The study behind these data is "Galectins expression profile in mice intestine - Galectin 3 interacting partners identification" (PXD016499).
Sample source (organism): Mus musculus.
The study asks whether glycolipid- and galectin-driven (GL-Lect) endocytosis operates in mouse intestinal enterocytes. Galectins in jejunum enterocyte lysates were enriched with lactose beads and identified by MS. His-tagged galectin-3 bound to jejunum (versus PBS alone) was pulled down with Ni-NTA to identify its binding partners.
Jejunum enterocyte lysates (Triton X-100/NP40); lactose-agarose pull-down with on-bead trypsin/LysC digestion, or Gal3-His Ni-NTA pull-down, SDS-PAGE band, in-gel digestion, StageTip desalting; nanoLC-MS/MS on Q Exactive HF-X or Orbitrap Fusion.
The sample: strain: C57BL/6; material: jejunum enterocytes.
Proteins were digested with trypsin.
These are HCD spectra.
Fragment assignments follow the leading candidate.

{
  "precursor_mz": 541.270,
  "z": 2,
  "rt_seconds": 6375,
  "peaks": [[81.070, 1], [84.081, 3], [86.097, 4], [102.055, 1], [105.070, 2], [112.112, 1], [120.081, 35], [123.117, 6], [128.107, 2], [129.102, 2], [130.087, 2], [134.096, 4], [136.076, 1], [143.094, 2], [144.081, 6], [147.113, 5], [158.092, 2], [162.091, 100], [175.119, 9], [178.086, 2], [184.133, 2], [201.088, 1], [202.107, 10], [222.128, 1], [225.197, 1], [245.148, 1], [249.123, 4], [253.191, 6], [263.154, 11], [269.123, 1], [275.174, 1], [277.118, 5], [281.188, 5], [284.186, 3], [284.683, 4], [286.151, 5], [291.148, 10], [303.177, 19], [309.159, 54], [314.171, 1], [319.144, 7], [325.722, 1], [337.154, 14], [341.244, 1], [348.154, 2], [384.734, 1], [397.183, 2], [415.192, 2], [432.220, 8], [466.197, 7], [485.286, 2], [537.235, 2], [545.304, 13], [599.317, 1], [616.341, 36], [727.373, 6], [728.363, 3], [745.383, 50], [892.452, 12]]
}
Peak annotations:
175.119  y1
303.177  y2
432.220  y3
545.304  y4
616.341  y5
745.383  y6
892.452  y7
337.154  b2
466.197  b3
537.235  b4
158.092  y1-NH3
286.151  y2-NH3
415.192  y3-NH3
599.317  y5-NH3
727.373  y6-H2O
728.363  y6-NH3
319.144  b2-H2O
162.091  a1
309.159  a2
201.088  EA internal
249.123  FE-CO internal
277.118  FE internal
314.171  EAL internal
348.154  FEA internal
86.097  L/I immonium
102.055  E immonium
120.081  F immonium
Proposed sequence: (ac)-FFEALEQR (85%)
Mods: acetylation on the N-terminus | Explained intensity: 80% | Backbone bonds with an ion: 7 of 7 | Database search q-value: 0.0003 | Neutral mass: 1080.525 Da | Order not fixed by the main ion series: none